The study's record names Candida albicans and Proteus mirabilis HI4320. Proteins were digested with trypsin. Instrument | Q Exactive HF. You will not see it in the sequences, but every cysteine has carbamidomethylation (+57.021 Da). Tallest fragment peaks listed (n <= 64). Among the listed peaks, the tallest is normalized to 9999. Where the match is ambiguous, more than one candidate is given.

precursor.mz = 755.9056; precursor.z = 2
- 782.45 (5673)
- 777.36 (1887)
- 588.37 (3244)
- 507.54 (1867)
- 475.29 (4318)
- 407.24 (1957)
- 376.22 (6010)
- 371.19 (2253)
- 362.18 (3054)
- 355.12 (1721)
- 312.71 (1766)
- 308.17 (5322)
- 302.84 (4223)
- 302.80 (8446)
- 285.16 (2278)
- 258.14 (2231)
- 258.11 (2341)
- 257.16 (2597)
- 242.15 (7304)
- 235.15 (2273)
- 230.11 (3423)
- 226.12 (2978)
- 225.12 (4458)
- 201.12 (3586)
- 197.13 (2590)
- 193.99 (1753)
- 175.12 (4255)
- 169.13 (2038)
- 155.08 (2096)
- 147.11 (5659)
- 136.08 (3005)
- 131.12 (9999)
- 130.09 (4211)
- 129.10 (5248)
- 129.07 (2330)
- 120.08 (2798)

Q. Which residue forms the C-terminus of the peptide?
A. Lysine, symbol K.

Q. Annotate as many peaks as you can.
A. 129.10 -> y1-H2O; 130.09 -> y1-NH3; 147.11 -> y1; 225.12 -> b2-NH3; 242.15 -> b2; 257.16 -> y2-H2O; 258.14 -> y2-NH3; 308.17 -> internal-IGH; 371.19 -> b3; 376.22 -> y3; 407.24 -> internal-GHLV; 475.29 -> y4; 588.37 -> y5; 782.45 -> y7

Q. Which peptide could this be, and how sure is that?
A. LQENMIGHLVTQK
Posterior probability: 0.99
Alternatives: none

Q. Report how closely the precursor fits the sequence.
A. The m/z should be 755.9060 in theory, so the error is -0.5 ppm.